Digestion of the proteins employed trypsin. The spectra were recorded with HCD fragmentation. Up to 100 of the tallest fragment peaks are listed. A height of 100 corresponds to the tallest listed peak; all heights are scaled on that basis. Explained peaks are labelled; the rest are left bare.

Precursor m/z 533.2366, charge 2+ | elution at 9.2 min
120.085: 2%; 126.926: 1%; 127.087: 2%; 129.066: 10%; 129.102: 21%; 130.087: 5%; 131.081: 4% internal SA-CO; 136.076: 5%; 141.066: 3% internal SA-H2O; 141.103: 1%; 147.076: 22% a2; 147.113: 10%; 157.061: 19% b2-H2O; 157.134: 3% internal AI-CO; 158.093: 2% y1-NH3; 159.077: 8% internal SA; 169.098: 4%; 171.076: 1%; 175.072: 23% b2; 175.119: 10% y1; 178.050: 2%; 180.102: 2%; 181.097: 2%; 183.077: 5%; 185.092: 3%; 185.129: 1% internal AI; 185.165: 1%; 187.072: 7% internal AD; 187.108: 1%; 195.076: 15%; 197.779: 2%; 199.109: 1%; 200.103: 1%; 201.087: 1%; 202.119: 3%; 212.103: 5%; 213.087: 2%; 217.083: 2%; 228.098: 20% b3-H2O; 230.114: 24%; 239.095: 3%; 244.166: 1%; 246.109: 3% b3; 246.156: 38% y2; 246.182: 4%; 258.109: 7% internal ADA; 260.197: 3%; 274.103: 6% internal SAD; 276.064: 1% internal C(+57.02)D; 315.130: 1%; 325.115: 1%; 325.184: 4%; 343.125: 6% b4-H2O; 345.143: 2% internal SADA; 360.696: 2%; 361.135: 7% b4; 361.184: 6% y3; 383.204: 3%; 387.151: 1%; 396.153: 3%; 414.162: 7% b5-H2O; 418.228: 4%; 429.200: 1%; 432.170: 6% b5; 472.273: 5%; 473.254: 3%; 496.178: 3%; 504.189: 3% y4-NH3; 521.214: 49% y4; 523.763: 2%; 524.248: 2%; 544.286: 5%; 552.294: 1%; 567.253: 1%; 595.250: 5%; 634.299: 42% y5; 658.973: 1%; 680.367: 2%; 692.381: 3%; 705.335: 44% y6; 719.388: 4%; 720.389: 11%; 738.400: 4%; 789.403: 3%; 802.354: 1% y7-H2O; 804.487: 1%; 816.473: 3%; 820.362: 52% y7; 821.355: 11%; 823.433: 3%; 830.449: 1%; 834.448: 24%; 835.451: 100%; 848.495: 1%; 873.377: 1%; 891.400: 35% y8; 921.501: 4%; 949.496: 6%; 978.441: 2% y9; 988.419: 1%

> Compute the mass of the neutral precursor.
1064.459 Da, which is the difference m/z − 1.00728 multiplied by 2.

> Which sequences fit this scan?
1. SSADAIC(+57.02)DAR 0.99

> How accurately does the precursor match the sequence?
Error +2.8 ppm vs. calculated m/z 533.2351.

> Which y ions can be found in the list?
y1, y2, y3, y4, y5, y6, y7, y8 and y9.